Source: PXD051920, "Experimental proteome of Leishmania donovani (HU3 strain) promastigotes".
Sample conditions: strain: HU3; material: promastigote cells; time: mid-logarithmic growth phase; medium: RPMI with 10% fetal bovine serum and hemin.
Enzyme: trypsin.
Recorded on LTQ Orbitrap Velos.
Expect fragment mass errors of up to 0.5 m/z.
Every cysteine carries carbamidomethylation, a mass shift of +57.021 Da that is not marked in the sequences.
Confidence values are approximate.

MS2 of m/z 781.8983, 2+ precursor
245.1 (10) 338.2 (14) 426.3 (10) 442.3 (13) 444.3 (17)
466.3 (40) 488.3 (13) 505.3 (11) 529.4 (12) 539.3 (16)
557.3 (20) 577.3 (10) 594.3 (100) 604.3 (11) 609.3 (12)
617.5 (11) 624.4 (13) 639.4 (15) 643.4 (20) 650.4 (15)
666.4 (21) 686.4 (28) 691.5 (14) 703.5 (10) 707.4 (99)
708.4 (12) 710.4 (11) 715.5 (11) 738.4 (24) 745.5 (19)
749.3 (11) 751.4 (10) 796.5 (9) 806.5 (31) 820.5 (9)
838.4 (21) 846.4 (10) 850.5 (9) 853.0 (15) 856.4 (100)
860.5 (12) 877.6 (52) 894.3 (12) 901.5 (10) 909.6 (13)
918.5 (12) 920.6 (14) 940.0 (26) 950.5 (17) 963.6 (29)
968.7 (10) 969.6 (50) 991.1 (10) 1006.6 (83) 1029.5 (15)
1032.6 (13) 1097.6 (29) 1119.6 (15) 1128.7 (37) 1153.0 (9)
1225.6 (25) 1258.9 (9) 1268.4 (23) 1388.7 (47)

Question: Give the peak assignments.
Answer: 338.2: y2 +YR | 466.3: y3 +Q | 594.3: y4 +Q | 707.4: y5 +L | 806.5: y6 +V | 877.6: y7 +A | 1006.6: y8 +E | 1119.6: y9 +I | 624.4: y10++ +Q | 245.1: b2 +DE | 444.3: b4 +AQ | 557.3: b5 +I | 686.4: b6 +E | 856.4: b8 +AV | 969.6: b9 +L | 1097.6: b10 +Q | 1225.6: b11 +Q | 1388.7: b12 +Y | 577.3: y4-NH3 | 860.5: y7-NH3 | 426.3: b4-H2O | 539.3: b5-H2O | 838.4: b8-H2O | 529.4: a5 | 708.4: y5 M+1

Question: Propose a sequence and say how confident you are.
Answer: DEAQIEAVLQQYR
Estimated probability: 0.99

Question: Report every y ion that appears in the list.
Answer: y2, y3, y4, y5, y6, y7, y8, y9 and y10.